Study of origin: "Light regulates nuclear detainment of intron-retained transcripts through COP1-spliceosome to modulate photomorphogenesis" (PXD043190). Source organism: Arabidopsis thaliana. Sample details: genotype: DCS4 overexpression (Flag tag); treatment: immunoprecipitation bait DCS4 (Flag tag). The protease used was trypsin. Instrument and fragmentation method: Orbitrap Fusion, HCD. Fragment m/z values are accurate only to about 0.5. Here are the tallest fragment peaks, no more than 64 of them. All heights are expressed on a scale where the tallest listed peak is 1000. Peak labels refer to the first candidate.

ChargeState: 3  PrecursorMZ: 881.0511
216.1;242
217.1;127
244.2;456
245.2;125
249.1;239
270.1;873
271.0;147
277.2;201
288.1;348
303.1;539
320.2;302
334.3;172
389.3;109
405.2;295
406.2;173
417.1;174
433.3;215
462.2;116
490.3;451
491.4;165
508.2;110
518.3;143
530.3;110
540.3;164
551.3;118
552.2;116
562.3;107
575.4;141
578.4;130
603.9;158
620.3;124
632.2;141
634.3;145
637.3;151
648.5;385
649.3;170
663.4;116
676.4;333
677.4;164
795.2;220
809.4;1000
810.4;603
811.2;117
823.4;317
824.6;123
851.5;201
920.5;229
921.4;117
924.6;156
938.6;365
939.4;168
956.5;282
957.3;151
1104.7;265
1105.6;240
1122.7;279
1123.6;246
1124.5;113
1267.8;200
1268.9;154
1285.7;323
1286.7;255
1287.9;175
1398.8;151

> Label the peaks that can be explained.
mz,ion
320.2,y2
540.3,y4
809.4,y7
956.5,y8
277.2,b2
334.3,b3
578.4,b5
851.5,b8
938.6,b9
1122.7,b11
1285.7,b12
1398.8,b13
637.3,y5-H2O
920.5,b9-H2O
1104.7,b11-H2O
810.4,y7 isotope
921.4,b9-H2O isotope
939.4,b9 isotope
957.3,y8 isotope
1123.6,b11 isotope
1286.7,b12 isotope

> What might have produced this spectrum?
YLGPFSGESPSYLTGEFPGDYGWD
Probability: 99%
Runners-up: none

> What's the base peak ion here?
Ion y7 is the peak at m/z 809.4: the last 7 residues (PGDYGWD), charge 1+.

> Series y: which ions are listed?
y2, y4, y7 and y8.